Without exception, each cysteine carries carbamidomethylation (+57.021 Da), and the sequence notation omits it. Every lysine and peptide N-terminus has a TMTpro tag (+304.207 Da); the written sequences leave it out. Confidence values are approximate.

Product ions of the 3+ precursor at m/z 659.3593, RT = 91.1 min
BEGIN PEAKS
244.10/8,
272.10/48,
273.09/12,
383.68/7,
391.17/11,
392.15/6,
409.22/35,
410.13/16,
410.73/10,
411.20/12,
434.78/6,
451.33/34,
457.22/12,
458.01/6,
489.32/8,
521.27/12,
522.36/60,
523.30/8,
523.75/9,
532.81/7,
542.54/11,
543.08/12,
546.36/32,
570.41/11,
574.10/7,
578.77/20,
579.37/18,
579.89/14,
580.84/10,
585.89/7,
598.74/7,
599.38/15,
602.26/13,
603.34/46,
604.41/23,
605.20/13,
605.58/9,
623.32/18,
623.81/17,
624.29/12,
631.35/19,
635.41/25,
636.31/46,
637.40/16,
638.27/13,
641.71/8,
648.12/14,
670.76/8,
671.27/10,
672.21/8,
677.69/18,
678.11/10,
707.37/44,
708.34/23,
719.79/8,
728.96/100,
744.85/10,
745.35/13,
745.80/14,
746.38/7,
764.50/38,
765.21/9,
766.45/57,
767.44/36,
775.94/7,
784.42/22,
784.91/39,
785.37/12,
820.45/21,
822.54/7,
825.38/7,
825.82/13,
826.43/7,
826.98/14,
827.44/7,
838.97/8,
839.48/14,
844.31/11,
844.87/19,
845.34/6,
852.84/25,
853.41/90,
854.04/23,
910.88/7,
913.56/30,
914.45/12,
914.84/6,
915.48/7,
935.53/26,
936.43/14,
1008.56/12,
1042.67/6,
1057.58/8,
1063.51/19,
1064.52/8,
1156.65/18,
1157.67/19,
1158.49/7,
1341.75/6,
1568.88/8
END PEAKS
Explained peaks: y2 (272.10); y3 (409.22); y4 (522.36); y5 (636.31); y6 (707.37); y7 (820.45); y7^2+ (410.73); y8 (935.53); y9 (1063.51); y12^2+ (744.85); b2 (489.32); b3 (603.34); b4 (766.45); b4^2+ (383.68); b5 (913.56); b7 (1156.65); b7^2+ (578.77); b8^2+ (635.41); b9^2+ (670.76); b11^2+ (784.91); b12^2+ (853.41); y3-H2O (391.17); y4 13C (523.30); b3 13C (604.41); y5 13C (637.40); y6 13C (708.34); b4 13C (767.44); b5 13C (914.45); y8 13C (936.43); y9 13C (1064.52)
Peptide call: LANYFQDLANLHPR
ID confidence: 99%
Mass error: -2.0 ppm; Intensity explained: 47%; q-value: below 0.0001; Source protein: UvrABC system protein C (uvrC, A0A291Q632); Location: 43-56; Observed mass: 1975.056 Da

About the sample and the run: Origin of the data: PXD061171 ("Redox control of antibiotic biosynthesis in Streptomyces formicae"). The analysed material came from Streptomyces formicae. Experimental condition: material: whole-cell biomass; medium: SFM agar; time: 5 days growth. The protein sample was treated with trypsin for digestion. The spectra come from Orbitrap Eclipse, and fragmentation was by CID. Fragment tolerance: 0.5 m/z.